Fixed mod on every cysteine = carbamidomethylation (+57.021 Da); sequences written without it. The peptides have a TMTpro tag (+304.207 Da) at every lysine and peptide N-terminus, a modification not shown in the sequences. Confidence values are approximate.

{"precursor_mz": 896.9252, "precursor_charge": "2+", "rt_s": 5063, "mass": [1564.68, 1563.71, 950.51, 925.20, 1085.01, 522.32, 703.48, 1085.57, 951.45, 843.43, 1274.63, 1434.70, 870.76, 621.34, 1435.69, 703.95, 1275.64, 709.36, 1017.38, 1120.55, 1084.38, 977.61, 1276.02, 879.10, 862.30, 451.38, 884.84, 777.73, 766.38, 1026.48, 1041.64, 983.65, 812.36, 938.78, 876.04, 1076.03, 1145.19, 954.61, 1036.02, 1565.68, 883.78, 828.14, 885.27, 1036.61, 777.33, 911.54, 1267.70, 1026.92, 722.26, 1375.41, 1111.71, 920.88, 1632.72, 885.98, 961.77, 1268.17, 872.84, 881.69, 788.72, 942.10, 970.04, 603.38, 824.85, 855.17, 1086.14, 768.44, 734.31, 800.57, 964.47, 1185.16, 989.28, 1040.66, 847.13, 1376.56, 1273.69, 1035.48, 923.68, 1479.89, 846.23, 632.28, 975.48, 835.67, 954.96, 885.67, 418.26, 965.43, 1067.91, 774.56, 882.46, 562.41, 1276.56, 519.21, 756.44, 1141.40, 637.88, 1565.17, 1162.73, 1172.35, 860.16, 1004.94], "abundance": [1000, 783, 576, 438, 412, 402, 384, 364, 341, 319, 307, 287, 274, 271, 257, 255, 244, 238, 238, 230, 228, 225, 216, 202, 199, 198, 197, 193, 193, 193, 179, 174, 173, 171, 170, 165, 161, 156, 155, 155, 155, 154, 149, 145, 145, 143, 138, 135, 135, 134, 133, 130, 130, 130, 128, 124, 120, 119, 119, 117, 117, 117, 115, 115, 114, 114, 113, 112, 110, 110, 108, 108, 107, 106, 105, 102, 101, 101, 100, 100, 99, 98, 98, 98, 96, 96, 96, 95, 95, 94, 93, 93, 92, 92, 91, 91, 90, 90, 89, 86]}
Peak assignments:
519.21  y4
632.28  y5 +L
843.43  y7 +PN
1084.38  y10 +GPS
1375.41  y12 +CM
418.26  b1 +L
709.36  b3 +CM
766.38  b4 +G
950.51  b6 +PS
1274.63  b9 +PNL
1434.70  b10 +C
1563.71  b11 +E
951.45  b6 13C
1275.64  b9 13C
1376.56  y12 13C
1435.69  b10 13C
Plausible peptides:
1. LCMGPSPNLCEPN | 0.80
Observed mass: 1791.836 Da

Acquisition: The sample derives from Macaca mulatta. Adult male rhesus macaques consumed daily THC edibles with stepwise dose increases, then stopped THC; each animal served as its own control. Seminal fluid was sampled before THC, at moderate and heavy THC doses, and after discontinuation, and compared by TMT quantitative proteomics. Experimental condition: run type: fraction series; material: seminal fluid; mixed conditions: pre-THC, moderate THC, heavy THC and post-discontinuation samples plus pooled reference. Cleavage enzyme: trypsin. For these measurements the instrument was Orbitrap Fusion. The fragment scans are low resolution (about ±0.5 m/z).